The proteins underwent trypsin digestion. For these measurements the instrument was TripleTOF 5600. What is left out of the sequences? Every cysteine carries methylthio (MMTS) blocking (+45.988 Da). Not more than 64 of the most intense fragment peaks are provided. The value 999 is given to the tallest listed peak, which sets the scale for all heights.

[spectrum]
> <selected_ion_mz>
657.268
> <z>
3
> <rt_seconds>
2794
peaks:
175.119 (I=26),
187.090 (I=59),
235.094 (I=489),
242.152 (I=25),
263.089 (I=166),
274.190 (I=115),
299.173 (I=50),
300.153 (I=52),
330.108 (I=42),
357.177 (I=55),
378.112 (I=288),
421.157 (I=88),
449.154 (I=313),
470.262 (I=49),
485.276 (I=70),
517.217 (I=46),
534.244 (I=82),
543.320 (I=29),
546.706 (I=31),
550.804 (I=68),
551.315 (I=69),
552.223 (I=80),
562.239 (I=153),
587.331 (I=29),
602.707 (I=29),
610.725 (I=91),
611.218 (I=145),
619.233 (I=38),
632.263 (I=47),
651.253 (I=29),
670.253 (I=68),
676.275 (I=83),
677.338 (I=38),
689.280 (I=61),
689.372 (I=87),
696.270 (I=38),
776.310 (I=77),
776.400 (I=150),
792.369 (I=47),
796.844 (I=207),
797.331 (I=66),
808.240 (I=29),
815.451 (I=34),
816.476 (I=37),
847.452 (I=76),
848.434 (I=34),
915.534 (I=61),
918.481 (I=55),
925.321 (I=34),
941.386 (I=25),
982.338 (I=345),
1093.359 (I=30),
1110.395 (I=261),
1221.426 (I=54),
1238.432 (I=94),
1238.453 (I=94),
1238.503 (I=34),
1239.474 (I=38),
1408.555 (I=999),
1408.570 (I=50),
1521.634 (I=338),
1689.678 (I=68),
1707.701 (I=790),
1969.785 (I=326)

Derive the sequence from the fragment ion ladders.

The precursor has m/z 657.268 and charge 3+, which gives a neutral mass of 1968.782 Da.

The y-ion series, read from the C-terminus, with a start of 19.018 (water plus a proton):
y1 175.119: +156.101 = R
y2 274.190: +99.071 = V
y4 552.223: +278.033 = perhaps C(+45.99) + E (order unknown)
y5 689.280: +137.057 = H
y6 776.310: +87.030 = S
y7 925.321: +149.011 = C(+45.99)
y8 982.338: +57.017 = G
y9 1110.395: +128.057 = Q
y10 1238.453: +128.058 = Q
y12 1408.555: +170.102 = perhaps A + V, or G + L/I (order unknown)
y13 1521.634: +113.079 = L/I
y 1707.701: +186.067 = perhaps W, or A + D, or E + G (order unknown)
From: last y ion; to: whole peptide (MH+); difference: 262.09 = perhaps C(+45.99) + L/I, or D + F, or M + M (order unknown)

b series, read from the N-terminus, beginning at a proton (1.007):
b2 263.089: +262.082 = perhaps C(+45.99) + L/I, or D + F, or D + M(+15.99), or M + M (order unknown)
b3 378.112: +115.023 = D
b4 449.154: +71.042 = A
b5 562.239: +113.085 = L/I

These singly charged ions give only part of the sequence: {262.082}DAL{170.102}QQGCSH{278.033}VR. I and L are not distinguished.

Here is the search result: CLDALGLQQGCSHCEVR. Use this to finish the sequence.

C(mmts)L accounts for the 262.082 gap (calc. 262.081).
GL accounts for the 170.102 gap (calc. 170.106).
C(mmts)E accounts for the 278.033 gap (calc. 278.039).
Total: 1968.781 Da calculated, 1968.782 Da from the precursor.

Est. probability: 99%
Peak assignments: 175.119 y1; 235.094 a2; 242.152 int. LQ; 263.089 b2; 274.190 y2; 299.173 int. GLQ; 300.153 int. LDA; 357.177 int. DALG; 378.112 b3; 421.157 a4; 449.154 b4; 534.244 a5; 546.706 y9-H2O++; 552.223 y4; 562.239 b5; 610.725 y10-H2O++; 611.218 y10-NH3++; 651.253 precursor-H2O+++; 676.275 y11++; 689.280 y5; 696.270 y12-NH3++; 776.310 y6; 796.844 y14++; 925.321 y7; 982.338 y8; 1093.359 y9-NH3; 1110.395 y9; 1221.426 y10-NH3; 1238.453 y10; 1239.474 y10 isotope; 1408.555 y12; 1521.634 y13; 1689.678 y15-H2O; 1707.701 y15; 1969.785 precursor